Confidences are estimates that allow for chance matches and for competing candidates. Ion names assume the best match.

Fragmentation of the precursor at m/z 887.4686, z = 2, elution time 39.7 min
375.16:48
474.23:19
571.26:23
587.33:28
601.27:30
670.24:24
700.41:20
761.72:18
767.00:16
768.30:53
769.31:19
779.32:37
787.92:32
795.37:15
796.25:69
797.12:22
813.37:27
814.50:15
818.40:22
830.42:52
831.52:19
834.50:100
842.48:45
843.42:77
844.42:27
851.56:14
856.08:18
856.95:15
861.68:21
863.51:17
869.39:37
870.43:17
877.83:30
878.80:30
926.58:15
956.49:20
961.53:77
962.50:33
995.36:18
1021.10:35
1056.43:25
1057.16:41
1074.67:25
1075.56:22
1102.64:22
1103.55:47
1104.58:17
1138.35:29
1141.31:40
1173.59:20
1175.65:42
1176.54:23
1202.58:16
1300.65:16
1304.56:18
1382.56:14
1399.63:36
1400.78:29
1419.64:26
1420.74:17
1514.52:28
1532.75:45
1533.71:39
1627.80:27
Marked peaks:
375.16,y3
474.23,y4
587.33,y5
830.42,y7
961.53,y8
1074.67,y9
1175.65,y10
1304.56,y11
1419.64,y12
1532.75,y13
767.00,y13^2
700.41,b6
813.37,b7
1300.65,b11
1399.63,b12
1627.80,b14
795.37,b7-H2O
1382.56,b12-NH3
571.26,a5
814.50,b7+i
831.52,y7+i
962.50,y8+i
1075.56,y9+i
1176.54,y10+i
1400.78,b12+i
1420.74,y12+i
1533.71,y13+i
Assignment: LQIDETLMNELVDLK (very strong, 99%)
PTMs: none | Formula: C77H132N18O27S | Theoretical neutral mass: 1772.9230 Da | Precursor mass error: -0.2 ppm | Explained intensity: 40% | From protein: Signal recognition particle protein (ffh, A0AAC9W485) | Location: 196-210 | Organism: Eubacterium limosum | Measured neutral mass: 1772.923 Da | Order not shown by the fragments: L1-Q2, N9-E10, D13-L14

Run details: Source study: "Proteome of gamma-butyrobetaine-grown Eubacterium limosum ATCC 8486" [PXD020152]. Species: Eubacterium limosum. Recorded for this sample: strain: ATCC 8486; genome: CP019962.1; material: cells; treatment: gamma-butyrobetaine as growth substrate; dose: 50 mM; medium: defined anaerobic low salt medium. Digestion was done with trypsin. Instrument used: Orbitrap Fusion. Fragment masses are of low resolution, good to about 0.5 m/z.